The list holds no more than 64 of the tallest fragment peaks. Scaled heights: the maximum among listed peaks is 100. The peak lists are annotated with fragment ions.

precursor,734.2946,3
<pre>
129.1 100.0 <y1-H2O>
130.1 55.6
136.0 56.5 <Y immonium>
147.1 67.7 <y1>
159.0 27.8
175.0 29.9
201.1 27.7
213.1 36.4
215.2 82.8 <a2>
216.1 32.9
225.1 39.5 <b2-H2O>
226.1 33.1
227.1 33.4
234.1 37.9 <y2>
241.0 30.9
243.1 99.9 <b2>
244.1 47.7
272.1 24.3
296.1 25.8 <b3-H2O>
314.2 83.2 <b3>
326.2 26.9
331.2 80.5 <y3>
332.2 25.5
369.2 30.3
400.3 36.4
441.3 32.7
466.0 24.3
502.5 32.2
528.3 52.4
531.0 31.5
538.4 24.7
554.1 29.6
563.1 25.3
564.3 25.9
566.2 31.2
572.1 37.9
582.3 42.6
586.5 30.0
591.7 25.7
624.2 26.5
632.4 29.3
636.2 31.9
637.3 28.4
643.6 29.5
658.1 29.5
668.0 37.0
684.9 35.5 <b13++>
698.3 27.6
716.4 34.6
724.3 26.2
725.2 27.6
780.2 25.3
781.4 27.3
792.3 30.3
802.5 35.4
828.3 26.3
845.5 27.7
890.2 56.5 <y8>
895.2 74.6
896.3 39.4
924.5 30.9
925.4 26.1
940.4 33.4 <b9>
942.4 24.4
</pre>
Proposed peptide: LEAVSHTSDMHCGYGDS(+79.97)PSK 99%
Molecular formula: C87H134N25O36PS2
Species: Mus musculus
Order taken from the database: L1-E2, V4-D9, M10-C12, Y14-S17

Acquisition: Taxon: Mus musculus. The measurements were made on Orbitrap Fusion Lumos. MS2 resolution: low (0.5 m/z tolerance).